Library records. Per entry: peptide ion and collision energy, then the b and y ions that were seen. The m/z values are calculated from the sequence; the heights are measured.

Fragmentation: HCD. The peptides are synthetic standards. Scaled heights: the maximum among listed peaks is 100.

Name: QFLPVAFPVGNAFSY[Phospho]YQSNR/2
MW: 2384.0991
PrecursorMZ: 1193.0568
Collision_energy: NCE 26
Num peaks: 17
175.119 4 y1
276.134 13 b2
376.194 4 y3
389.218 25 b3
585.340 4 b5
656.377 7 b6
791.838 19 y13++
803.445 24 b7
865.372 15 y14++
900.891 5 y15++
910.345 5 y6
997.378 5 y7
998.951 100 y17++
1055.493 18 y18++
1386.547 18 y11
1582.669 80 y13
1729.737 8 y14

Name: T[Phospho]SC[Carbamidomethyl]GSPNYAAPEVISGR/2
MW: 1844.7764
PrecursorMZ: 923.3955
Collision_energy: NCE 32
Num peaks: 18
175.119 4 y1
232.140 4 y2
319.172 15 y3
429.084 2 b3
432.257 13 y4
531.325 8 y5
637.330 21 y12++
660.367 2 y6
680.846 2 y13++
709.357 2 y14++
757.420 100 y7
828.457 55 y8
899.495 56 y9
1062.558 24 y10
1176.601 10 y11
1273.654 91 y12
1360.686 8 y13
1417.707 45 y14

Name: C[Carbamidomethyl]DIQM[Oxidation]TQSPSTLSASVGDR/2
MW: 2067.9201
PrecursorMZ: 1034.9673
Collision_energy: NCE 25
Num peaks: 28
175.119 5 y1
276.065 13 b2
290.146 3 y2
347.167 35 y3
389.149 14 b3
446.236 11 y4
517.208 18 b4
533.268 28 y5
604.305 12 y6
664.243 22 b5
691.337 47 y7
765.291 13 b6
804.421 10 y8
840.896 26 y16++
893.349 18 b7
897.439 8 y17++
905.469 8 y9
980.381 29 b8
1089.553 100 y11
1176.585 80 y12
1265.514 3 b11
1304.644 27 y13
1378.598 9 b12
1405.692 39 y14
1536.667 4 b14
1552.727 23 y15
1680.786 4 y16
1722.767 3 b16

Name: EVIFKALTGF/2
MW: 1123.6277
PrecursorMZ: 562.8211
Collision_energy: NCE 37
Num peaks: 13
166.086 100 y1
223.108 48 y2
229.118 43 b2
324.155 15 y3
342.202 7 b3
437.239 5 y4
489.271 6 b4
508.277 6 y5
636.372 37 y6
688.403 6 b6
783.440 40 y7
801.487 3 b7
896.524 12 y8

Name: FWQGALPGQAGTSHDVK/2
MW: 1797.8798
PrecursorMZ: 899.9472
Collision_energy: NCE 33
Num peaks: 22
147.113 2 y1
246.181 5 y2
334.155 21 b2
361.208 3 y3
462.214 9 b3
498.267 5 y4
500.246 5 y10++
519.235 6 b4
548.773 7 y11++
585.299 7 y5
590.272 7 b5
605.315 2 y12++
686.347 6 y6
703.356 5 b6
743.368 8 y7
814.405 8 y8
942.464 2 y9
999.485 7 y10
1096.538 100 y11
1209.622 12 y12
1280.659 3 y13
1337.681 16 y14

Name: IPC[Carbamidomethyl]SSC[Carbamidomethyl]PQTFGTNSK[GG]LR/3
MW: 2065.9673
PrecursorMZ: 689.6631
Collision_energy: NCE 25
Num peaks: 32
175.119 9 y1
211.144 5 b2
288.203 9 y2
309.190 2 y4++
366.212 2 y5++
371.175 4 b3
416.735 7 y6++
445.246 9 y7++
458.207 3 b4
518.780 19 y8++
530.341 8 y3
545.239 3 b5
569.304 10 y9++
617.373 21 y4
633.333 2 y10++
681.860 17 y11++
705.269 63 b6
731.416 29 y5
761.875 3 y12++
805.391 2 y13++
832.464 26 y6
848.907 4 y14++
889.485 100 y7
928.923 10 y15++
930.381 23 b8
977.449 10 y16++
1031.428 18 b9
1036.553 56 y8
1137.601 32 y9
1178.497 6 b10
1235.518 3 b11
1362.712 2 y11

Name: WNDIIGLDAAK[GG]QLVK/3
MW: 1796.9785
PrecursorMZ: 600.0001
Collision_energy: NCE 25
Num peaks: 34
147.113 52 y1
246.181 32 y2
301.130 24 b2
359.265 13 y3
365.235 9 y5++
400.753 18 y6++
416.156 25 b3
436.272 37 y7++
487.324 26 y4
493.785 29 y8++
529.241 23 b4
550.327 10 y9++
578.838 56 y10++
635.380 83 y11++
642.325 19 b5
656.338 3 b11++
691.922 28 y12++
699.346 16 b6
720.367 5 b12++
729.462 53 y5
749.435 100 y13++
776.910 4 b13++
800.499 53 y6
806.457 84 y14++
812.430 13 b7
826.444 7 b14++
871.536 30 y7
927.457 18 b8
986.563 50 y8
998.494 4 b9
1069.531 3 b10
1099.647 6 y9
1156.668 30 y10
1269.753 8 y11

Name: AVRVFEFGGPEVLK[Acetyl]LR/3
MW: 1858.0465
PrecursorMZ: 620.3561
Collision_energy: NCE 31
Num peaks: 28
171.113 1 b2
175.119 12 y1
286.200 3 y4++
288.203 16 y2
327.214 5 b3
335.734 1 y5++
426.282 3 b4
448.782 69 y7++
453.745 2 b8++
458.309 46 y3
477.293 4 y8++
482.256 3 b9++
571.393 97 y4
573.351 8 b5
595.304 4 b11++
670.461 72 y5
702.393 44 b6
799.504 42 y6
844.978 3 y14++
849.462 20 b7
896.556 33 y7
906.483 35 b8
953.578 12 y8
963.505 100 b9
1010.599 18 y9
1157.668 3 y10
1189.600 24 b11
1288.668 4 b12

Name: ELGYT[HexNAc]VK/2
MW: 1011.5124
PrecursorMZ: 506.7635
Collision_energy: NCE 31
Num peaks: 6
147.113 63 y1
243.134 45 b2
246.181 100 y2
300.155 26 b3
463.219 26 b4
770.393 69 y5

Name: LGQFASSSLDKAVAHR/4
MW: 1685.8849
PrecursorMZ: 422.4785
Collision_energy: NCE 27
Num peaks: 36
156.593 2 y2++
171.113 12 b2
175.119 11 y1
192.111 2 y3++
241.645 1 y4++
277.164 2 y5++
299.171 24 b3
303.847 2 y8+++
312.178 6 y2
332.858 6 y9+++
341.211 7 y6++
361.868 6 y10+++
383.215 23 y3
390.879 6 y11+++
398.725 15 y7++
414.558 3 y12+++
446.240 18 b4
455.267 18 y8++
463.581 4 y13+++
482.283 16 y4
498.783 45 y9++
506.267 1 y14+++
517.277 7 b5
525.274 1 y15+++
542.299 55 y10++
553.320 24 y5
567.793 3 b11++
585.815 100 y11++
603.312 3 b12++
604.309 2 b6
621.333 51 y12++
681.415 9 y6
694.868 50 y13++
796.442 10 y7
909.526 2 y8
996.559 1 y9

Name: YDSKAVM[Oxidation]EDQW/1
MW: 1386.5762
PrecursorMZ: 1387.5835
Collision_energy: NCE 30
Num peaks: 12
279.098 17 b2
366.130 15 b3
494.225 29 b4
565.262 89 b5
664.330 100 b6
724.261 17 y5
811.365 20 b7
823.329 10 y6
940.408 22 b8
1055.435 45 b9
1109.493 38 y9
1183.494 26 b10